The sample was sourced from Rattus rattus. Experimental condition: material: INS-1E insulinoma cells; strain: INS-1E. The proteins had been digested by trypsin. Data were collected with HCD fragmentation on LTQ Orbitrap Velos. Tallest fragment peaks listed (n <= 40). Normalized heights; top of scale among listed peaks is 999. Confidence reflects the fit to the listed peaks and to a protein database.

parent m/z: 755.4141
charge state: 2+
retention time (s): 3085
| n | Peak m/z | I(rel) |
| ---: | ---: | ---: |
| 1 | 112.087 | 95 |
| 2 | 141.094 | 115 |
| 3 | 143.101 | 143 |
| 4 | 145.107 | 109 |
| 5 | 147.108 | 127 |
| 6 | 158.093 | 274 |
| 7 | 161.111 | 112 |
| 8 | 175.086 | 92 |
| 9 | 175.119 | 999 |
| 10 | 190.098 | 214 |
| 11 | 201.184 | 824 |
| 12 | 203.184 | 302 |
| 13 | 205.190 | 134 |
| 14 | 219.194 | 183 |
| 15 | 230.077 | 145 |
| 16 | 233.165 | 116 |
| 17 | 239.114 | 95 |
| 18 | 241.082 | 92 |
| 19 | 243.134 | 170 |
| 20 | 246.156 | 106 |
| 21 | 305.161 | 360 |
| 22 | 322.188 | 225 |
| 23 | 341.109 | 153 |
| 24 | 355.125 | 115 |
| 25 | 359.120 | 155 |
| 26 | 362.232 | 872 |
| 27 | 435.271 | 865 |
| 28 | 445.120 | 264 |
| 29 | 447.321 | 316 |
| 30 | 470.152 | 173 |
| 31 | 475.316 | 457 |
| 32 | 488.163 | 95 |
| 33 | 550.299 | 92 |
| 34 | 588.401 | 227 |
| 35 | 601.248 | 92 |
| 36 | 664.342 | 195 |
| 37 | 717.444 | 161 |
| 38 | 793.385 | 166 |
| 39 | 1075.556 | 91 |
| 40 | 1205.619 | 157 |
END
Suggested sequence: (itraq8)-GLLEENDIFR
Assignment confidence: 99%
Could also be: none found
Cleavages seen: 9 of 9
Protein: F-box only protein 11 (Fbxo11, Q7TSL3)
Residues: 659-668
Observed mass: 1508.814 Da
Residues whose order the peaks leave open: none
Peak annotations:
  112.09 imm R-NH3
  158.09 y1-NH3
  175.12 y1
  230.08 internal ND
  243.13 internal LE
  305.16 y2-NH3
  322.19 y2
  341.11 internal END-H2O
  359.12 internal END
  362.23 b1
  435.27 y3
  447.32 a2
  475.32 b2
  488.16 internal EEND
  550.30 y4
  588.40 b3
  664.34 y5
  717.44 b4
  793.39 y6
  1075.56 b7